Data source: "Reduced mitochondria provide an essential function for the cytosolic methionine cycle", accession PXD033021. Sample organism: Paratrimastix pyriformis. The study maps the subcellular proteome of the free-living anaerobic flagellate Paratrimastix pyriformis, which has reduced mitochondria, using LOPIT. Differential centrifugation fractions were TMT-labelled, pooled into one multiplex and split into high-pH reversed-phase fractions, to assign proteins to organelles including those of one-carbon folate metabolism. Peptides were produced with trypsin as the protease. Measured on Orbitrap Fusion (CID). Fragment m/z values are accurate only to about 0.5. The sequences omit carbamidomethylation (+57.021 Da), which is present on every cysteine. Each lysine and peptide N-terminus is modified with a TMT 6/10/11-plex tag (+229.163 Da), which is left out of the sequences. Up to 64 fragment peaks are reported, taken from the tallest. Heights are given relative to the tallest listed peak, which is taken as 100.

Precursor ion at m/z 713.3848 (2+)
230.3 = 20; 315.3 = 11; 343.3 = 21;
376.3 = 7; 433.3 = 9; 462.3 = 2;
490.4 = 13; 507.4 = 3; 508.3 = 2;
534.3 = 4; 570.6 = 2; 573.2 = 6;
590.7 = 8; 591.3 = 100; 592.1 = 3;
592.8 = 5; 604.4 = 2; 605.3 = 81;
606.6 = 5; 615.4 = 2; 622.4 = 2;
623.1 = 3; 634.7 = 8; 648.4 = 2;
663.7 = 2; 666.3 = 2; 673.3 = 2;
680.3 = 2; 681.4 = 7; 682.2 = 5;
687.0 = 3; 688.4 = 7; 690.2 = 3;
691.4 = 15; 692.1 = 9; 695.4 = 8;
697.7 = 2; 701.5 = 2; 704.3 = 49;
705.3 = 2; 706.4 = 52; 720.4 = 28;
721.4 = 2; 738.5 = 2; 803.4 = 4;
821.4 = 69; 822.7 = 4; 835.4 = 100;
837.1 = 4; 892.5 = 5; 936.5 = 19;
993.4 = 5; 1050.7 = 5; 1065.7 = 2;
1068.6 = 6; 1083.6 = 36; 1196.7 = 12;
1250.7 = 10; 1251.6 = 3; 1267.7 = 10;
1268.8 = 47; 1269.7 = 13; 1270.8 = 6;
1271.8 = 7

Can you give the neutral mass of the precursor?
That works out to 1424.755 Da: (m/z − 1.00728) × 2.

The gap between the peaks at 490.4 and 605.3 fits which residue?
Spacing 114.9 -> aspartate (D), residue mass 115.0.

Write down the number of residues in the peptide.
9 residues.

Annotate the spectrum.
835.4 [b5]; 591.3 [y4]; 605.3 [b3]; 821.4 [y6]; 706.4 [y5]; 704.3 [parent-H2O++]; 1083.6 [y8]; 720.4 [b4]; 343.3 [b1]; 936.5 [y7]; 490.4 [b2]; 315.3 [a1]; 433.3 [y2]; 376.3 [y1]; 688.4 [y5-H2O]; 993.4 [b7]; 892.5 [b6]; 534.3 [y3]; 803.4 [y6-H2O]; 462.3 [a2]; 721.4 [b4 13C]

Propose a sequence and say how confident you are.
1. LFDDDGTGK, probability 99%

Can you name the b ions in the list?
b1, b2, b3, b4, b5, b6 and b7.

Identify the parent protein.
Cell division control protein 31 (PAPYR_12409, A0ABQ8U476), residues 124 to 132.